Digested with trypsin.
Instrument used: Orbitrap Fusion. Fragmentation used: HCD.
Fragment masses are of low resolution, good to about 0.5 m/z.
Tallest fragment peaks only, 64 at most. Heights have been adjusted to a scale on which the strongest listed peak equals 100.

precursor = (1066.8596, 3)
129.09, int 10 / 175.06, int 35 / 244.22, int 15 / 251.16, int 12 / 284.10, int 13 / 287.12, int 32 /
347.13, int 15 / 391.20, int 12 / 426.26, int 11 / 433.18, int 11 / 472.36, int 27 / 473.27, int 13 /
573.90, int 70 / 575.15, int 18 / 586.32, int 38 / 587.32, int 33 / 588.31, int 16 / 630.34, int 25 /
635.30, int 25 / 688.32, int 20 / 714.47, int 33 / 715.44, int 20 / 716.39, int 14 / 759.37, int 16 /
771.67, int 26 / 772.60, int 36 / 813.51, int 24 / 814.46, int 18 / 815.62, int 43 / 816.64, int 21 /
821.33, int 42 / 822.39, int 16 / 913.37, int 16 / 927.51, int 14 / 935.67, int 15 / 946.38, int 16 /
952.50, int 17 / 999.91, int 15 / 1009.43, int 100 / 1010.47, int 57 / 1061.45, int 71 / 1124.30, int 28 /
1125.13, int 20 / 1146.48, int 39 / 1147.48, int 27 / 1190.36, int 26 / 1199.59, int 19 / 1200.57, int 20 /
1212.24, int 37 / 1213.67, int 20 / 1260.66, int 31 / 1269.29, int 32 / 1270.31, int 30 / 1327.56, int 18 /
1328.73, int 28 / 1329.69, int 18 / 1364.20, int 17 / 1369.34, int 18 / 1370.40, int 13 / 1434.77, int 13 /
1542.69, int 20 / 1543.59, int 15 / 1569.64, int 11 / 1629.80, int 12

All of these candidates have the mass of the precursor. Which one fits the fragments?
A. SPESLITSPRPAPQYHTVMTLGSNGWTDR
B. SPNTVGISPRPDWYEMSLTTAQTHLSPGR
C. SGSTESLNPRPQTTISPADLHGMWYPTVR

Option C, SGSTESLNPRPQTTISPADLHGMWYPTVR.

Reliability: 0.99
Identified fragments: y(1) (175.06), y(4) (472.36), y(9)++ (573.90), y(10)++ (630.34), y(5) (635.30), y(14)++ (815.62), y(6) (821.33), y(6) M+1 (822.39), y(7) (952.50), y(8) (1009.43), y(8) M+1 (1010.47), b(22)++ (1124.30), y(9) (1146.48), y(9) M+1 (1147.48), y(21)++ (1212.24), y(22)++ (1269.29), a(13) (1327.56), b(25)++ (1364.20), y(24)++ (1369.34), y(13) (1542.69), y(13) M+1 (1543.59), b(15) (1569.64), y(14) (1629.80)